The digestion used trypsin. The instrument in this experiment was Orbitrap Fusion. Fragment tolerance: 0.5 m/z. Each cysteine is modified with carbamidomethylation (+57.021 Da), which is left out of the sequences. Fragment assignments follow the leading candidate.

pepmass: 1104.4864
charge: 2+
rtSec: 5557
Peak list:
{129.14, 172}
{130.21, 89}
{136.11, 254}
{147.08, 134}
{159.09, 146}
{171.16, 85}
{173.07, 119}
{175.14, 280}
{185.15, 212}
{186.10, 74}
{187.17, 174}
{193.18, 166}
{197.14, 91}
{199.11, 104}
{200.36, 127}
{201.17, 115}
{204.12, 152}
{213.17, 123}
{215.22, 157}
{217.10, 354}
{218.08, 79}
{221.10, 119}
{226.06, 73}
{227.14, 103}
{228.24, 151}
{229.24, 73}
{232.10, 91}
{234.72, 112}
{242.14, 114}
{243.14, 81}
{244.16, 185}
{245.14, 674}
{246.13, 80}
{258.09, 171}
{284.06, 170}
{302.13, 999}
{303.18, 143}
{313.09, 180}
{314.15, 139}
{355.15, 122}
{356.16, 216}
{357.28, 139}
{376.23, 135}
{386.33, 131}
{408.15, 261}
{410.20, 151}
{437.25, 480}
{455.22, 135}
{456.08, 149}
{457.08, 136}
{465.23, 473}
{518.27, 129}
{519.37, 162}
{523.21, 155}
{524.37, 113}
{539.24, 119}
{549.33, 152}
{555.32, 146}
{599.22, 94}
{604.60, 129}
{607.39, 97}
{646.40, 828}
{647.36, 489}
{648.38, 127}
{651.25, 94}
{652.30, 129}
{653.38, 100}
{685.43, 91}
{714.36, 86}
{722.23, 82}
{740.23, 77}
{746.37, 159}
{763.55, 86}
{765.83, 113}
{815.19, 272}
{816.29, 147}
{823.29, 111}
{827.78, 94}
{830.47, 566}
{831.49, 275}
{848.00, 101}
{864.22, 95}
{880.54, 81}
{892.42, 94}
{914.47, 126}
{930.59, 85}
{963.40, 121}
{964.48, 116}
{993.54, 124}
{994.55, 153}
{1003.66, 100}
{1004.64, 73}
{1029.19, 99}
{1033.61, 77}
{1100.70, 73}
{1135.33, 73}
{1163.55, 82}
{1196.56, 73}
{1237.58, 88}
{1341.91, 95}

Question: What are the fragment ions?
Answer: 129.14 [y1-H2O+], 136.11 [imm. Y], 147.08 [y1+], 187.17 [y2-NH3+], 204.12 [y2+], 217.10 [a2+], 227.14 [b2-H2O+], 245.14 [b2+], 284.06 [b3-H2O+], 302.13 [b3+], 376.23 [y4+], 437.25 [a4+], 465.23 [b4+], 830.47 [y8+], 831.49 [y8+ isotope], 993.54 [y9+], 1237.58 [y11+]

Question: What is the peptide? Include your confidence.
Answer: DEGYVPFYDEYPEEVTAGK
Reliability: 99%

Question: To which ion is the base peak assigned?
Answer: mz=302.13; ion=b3+; description=the first 3 residues (DEG), charge 1+

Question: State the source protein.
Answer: Fatty-acid-CoA ligase FadD6 (fadD6, I7GER0), residues 570 to 588.

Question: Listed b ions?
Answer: b2, b3 and b4.

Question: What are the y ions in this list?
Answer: y1, y2, y4, y8, y9 and y11.